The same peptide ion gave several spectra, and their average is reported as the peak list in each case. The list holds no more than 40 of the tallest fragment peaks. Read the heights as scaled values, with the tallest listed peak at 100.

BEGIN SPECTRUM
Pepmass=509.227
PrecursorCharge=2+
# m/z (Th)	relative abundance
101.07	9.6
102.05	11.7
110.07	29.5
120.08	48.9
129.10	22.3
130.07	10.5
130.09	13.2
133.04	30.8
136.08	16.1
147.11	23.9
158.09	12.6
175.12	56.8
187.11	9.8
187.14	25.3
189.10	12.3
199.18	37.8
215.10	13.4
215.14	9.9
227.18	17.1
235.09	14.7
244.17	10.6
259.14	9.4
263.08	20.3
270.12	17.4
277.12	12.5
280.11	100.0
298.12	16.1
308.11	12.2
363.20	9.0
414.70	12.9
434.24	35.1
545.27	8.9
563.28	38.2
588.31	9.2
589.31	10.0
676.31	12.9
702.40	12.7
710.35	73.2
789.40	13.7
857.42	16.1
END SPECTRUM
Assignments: y1+ at 175.12; y3+ at 363.20; y4+ at 434.24; y5+ at 563.28; y6+ at 710.35; y7+ at 857.42; b2+ at 308.11; y1-NH3+ at 158.09; y2-NH3+ at 259.14; y5-H2O+ at 545.27; a1+ at 133.04; a2+ at 280.11; internal-FE at 277.12; imm. E at 102.05; imm. F at 120.08
Best hit: C(+57.02)FFEASTR - 99%
Modified residues: carbamidomethylation on C1 | Elemental formula: C44H64N12O14S | Calculated monoisotopic mass: 1016.4386 Da | Explained intensity: 54% | Organism: Escherichia coli

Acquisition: Organism(s): Escherichia coli. Ions fragmented via HCD.